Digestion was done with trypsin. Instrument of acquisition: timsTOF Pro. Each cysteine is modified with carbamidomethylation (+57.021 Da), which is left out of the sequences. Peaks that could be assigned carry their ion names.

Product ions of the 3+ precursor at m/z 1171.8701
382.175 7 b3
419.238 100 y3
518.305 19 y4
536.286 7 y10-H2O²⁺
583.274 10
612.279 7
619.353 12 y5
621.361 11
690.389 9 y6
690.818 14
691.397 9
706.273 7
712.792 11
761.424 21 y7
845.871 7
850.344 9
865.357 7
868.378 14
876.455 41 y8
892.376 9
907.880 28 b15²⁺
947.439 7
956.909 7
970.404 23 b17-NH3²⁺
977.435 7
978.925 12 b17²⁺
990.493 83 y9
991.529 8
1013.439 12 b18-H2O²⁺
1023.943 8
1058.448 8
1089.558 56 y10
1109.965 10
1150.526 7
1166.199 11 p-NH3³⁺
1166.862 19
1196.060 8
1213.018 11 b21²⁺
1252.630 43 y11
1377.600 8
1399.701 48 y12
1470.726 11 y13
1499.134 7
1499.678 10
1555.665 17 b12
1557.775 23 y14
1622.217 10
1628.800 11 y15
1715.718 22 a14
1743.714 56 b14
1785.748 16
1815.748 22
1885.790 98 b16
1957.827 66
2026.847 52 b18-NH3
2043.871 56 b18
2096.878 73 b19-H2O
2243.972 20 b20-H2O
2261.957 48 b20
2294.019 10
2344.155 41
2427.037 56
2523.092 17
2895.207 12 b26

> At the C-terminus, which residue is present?
Residue: arginine (R).

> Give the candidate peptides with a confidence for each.
AFYLDTYHNPWM[+15.9949]MGAAASAFYVNDAATVFPR 95%

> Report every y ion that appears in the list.
y3, y4, y5, y6, y7, y8, y9, y10, y11, y12, y13, y14 and y15.

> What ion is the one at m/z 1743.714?
The peak at m/z 1743.714 is assigned to b14, which represents the first 14 residues (AFYLDTYHNPWMMG), charge 1+.

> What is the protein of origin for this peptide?
Vitellogenin-2-like (LOC116055329, A0A8D0ADA5, Sander lucioperca), residues 625 to 655; the same sequence is also encoded elsewhere (other genes: 6).